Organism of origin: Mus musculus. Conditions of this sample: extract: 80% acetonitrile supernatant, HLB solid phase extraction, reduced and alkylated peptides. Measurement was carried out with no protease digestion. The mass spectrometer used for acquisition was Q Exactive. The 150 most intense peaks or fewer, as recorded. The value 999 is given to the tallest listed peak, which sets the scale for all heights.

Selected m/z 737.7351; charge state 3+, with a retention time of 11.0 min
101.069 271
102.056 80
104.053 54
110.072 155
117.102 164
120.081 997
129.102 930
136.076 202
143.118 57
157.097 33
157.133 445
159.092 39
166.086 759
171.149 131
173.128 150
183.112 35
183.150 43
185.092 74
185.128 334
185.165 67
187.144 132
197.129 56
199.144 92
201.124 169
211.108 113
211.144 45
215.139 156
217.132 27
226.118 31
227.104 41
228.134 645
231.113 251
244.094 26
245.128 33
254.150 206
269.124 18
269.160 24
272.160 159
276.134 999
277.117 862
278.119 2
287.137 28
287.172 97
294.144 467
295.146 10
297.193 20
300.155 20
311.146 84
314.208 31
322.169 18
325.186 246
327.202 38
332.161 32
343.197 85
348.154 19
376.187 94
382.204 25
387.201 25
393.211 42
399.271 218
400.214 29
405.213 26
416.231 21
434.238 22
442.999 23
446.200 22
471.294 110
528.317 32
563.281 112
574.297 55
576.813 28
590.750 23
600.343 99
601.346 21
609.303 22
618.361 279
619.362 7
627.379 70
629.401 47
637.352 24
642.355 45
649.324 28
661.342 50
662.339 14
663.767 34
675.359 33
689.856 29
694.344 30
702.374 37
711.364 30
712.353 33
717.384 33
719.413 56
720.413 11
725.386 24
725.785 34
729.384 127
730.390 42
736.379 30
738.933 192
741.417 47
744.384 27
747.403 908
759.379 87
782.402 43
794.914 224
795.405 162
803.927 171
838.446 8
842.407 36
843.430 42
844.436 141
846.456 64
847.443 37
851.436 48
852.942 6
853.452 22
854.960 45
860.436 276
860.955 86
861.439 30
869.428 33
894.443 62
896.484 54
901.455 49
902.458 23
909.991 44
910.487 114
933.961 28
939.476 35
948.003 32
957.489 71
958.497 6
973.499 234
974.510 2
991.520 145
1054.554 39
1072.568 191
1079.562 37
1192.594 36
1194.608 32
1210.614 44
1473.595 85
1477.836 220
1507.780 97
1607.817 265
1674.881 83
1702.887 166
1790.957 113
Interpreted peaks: 276.134 y_2-H2O, 120.081 Imm-F, 747.403 b_7, 277.117 y_2-NH3, 166.086 y_1, 228.134 int VQ, 294.144 y_2, 157.133 a_2, 185.128 b_2, 618.361 b_6, 325.186 b_4-H2O, 794.914 b_15-H2O++, 254.150 b_3-H2O, 201.124 int LS, 1702.887 b_16-NH3, 795.405 b_15-NH3++, 272.160 b_3, 215.139 int TL, 173.128 int LS-CO, 991.520 b_9, 187.144 int TL-CO, 171.149 int VV-CO, 471.294 b_5, 287.172 int SAK, 376.187 y_3-NH3, 199.144 int VV, 343.197 b_4, 102.056 Imm-E, 719.413 a_7, 197.129 int TL-H2O, 574.297 int PFSNK, 909.991 b_17++, 393.211 y_3, 227.104 int EP, 327.202 int VVQ, 1192.594 b_11, 183.112 int LS-H2O, 245.128 int PF, 675.359 y_12-H2O++, 332.161 int PFS, 314.208 int TLV, 287.137 int GQT, 217.132 int PF-CO, 744.384 b_14-H2O++, 405.213 int KFE, 387.201 int SNKG, 269.160 int SAK-H2O, 446.200 int PFSN, 434.238 int SAKF, 269.124 int GQT-H2O, 720.413 a_7 M+1, 295.146 y_2 M+1, 619.362 b_6 M+1, 278.119 y_2-NH3 M+1
Putative IDs:
1. ALSAKFEPFSNKGQTLVVQF, probability 99%
Mods: none; Theoretical neutral mass: 2210.1736 Da; Error: +4.5 ppm; Cleavages seen: 11 of 19; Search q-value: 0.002; Protein: Calreticulin (Calr, P14211); Position in protein: 76-95; Organism: Mus musculus; Neutral mass: 2210.183 Da; Stretches of unproven order: A1-L2, P8-F9, S10-N11, K12-V17